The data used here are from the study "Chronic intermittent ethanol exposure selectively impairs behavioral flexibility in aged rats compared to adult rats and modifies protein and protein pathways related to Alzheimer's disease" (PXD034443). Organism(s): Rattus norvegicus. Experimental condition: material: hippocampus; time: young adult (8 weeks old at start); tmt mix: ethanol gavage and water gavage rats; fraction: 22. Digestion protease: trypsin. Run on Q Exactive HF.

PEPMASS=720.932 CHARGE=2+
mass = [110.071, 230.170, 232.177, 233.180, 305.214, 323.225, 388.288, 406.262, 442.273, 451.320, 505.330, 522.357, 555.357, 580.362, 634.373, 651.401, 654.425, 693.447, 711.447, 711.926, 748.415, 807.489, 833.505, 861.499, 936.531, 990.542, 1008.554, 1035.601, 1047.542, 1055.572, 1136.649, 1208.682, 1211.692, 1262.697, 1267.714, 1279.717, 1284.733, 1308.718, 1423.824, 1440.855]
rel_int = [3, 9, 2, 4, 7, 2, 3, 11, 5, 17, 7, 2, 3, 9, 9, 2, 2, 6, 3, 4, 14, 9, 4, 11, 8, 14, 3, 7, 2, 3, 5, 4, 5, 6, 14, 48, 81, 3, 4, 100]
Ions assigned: 451.320 (y1); 580.362 (y2); 693.447 (y3); 807.489 (y4); 936.531 (y5); 1035.601 (y6); 406.262 (b1); 505.330 (b2); 634.373 (b3); 748.415 (b4); 861.499 (b5); 990.542 (b6); 833.505 (a5); 711.926 (precursor-H2O++); 1440.855 (precursor); 305.214 (tag ion)
Candidates, best first:
1) (+304.21)-TVENLEK(+304.21) (very high, 99%)
Theoretical neutral mass: 1439.8481 Da; Intensity explained: 52%; Cleavages seen: 6 of 6; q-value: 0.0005; Protein match: Cytosolic purine 5'-nucleotidase (Nt5c2, D3ZMY7); Protein's organism: Rattus norvegicus; Neutral mass: 1439.849 Da; Stretches of unproven order: none